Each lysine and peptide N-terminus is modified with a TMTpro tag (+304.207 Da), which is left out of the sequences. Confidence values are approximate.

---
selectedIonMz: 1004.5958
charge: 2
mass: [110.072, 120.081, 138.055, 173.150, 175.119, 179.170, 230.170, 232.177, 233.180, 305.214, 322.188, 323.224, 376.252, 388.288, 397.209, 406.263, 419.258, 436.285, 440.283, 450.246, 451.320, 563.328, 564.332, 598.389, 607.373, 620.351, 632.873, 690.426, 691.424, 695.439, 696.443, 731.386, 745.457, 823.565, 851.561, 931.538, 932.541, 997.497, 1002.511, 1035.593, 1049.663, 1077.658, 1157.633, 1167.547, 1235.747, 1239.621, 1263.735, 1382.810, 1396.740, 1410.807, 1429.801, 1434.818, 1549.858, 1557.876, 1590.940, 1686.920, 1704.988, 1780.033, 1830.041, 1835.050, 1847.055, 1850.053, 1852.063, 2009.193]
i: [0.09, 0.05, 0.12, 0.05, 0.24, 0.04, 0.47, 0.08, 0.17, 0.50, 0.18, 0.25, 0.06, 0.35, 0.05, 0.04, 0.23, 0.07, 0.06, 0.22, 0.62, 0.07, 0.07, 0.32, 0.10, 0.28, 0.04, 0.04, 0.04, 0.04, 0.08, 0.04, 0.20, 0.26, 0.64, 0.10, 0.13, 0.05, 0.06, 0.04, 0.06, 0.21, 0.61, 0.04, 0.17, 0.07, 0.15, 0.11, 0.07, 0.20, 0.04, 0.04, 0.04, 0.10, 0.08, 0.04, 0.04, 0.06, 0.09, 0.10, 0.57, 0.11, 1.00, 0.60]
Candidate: NKPEWFFK
Assignment confidence: 99%
Elemental formula: C79[13C]21H149N15[15N]6O21
Cleavages seen: 6 of 7
Observed mass: 2007.177 Da
Order not shown by the fragments: P3-E4
Fragment matches: 851.56 b2 | 451.32 y1 | 1157.63 y6 | 305.21 whole tag | 598.39 y2 | 823.57 a2 | 419.26 b1 | 1077.66 b4 | 745.46 y3 | 1410.81 b6 | 1235.75 a5 | 1263.74 b5 | 1382.81 a6 | 931.54 y4 | 1557.88 b7 | 1049.66 a4 | 120.08 immonium F

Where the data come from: Sample species: Homo sapiens. The protease here was trypsin. These spectra were measured on Q Exactive HF-X. These are deconvoluted peaks, so an ion of higher charge, the precursor included, can appear at its 1+ m/z.